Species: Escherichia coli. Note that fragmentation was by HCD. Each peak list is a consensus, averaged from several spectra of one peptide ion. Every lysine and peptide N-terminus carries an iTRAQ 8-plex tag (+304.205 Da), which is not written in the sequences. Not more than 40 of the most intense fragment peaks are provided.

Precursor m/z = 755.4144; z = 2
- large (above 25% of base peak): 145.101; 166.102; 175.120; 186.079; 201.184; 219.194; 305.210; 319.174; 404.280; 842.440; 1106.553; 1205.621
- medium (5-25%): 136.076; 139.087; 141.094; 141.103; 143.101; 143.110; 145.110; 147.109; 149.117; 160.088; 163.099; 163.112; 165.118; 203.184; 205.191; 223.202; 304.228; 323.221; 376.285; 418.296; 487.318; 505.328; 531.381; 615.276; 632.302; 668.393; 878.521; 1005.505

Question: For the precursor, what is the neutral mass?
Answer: 1508.814 Da, the result of (m/z minus 1.00728) times 2.

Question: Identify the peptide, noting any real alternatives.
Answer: VTYPLPTDGSR (near certain)

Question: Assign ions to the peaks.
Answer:
| m/z | ion |
|---|---|
| 136.076 | imm. Y |
| 175.120 | y1 |
| 305.210 | whole tag |
| 319.174 | y3 |
| 376.285 | a1 |
| 404.280 | b1 |
| 487.318 | b2-H2O |
| 505.328 | b2 |
| 615.276 | y6-NH3 |
| 632.302 | y6 |
| 668.393 | b3 |
| 842.440 | y8 |
| 1005.505 | y9 |
| 1106.553 | y10 |

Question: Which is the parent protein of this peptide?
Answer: Probable L,D-transpeptidase YbiS (ybiS, P0AAX8), residues 25 to 35.

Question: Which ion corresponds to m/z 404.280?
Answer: The signal at m/z 404.280 corresponds to b1, namely the first residue (V), charge 1+.